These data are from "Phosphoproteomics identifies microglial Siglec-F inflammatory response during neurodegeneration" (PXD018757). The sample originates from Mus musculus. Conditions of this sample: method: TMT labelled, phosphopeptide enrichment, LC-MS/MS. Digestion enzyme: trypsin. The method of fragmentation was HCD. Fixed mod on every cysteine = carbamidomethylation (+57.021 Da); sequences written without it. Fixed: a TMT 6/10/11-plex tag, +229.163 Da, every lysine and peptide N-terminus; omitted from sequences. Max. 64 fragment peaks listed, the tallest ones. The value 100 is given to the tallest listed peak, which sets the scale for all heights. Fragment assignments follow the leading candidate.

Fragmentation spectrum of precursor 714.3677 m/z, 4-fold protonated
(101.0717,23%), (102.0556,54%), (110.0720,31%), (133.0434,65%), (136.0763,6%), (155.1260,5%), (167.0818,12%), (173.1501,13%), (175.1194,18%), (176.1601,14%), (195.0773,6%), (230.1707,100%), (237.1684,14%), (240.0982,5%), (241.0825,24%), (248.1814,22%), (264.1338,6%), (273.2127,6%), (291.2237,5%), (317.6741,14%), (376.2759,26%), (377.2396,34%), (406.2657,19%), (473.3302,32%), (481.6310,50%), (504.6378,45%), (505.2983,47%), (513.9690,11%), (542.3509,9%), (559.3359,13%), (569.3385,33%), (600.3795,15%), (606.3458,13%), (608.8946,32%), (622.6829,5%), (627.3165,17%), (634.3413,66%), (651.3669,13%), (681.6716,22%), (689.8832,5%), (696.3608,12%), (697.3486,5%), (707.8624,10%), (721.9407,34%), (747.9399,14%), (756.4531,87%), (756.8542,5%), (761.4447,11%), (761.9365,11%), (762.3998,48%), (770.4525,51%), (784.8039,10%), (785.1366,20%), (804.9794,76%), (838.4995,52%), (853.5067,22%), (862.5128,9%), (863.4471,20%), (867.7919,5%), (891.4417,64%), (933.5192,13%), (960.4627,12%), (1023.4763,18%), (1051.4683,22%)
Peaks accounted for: 230.1707: intact tag, 756.4531: y9-98^2+, 804.9794: y10-98^2+, 634.3413: b3, 133.0434: C(cam) immonium, 891.4417: b5, 102.0556: E immonium, 481.6310: y8^3+, 762.3998: b4, 505.2983: b2, 721.9407: y8^2+, 377.2396: b1, 608.8946: y6^2+, 376.2759: y1, 101.0717: Q immonium, 1051.4683: b6, 853.5067: y11-98^2+, 863.4471: a5, 406.2657: y6^3+, 1023.4763: a6, 600.3795: y6-17^2+, 606.3458: a3, 933.5192: y12-98^2+
Rank 1: FQEQECPPS[Phospho]PEPTRKEK
Confidence: near certain
Mods: phosphorylation on S9
Elemental formula: C113[13C]12H200N28[15N]3O40PS
Matched intensity: 60%
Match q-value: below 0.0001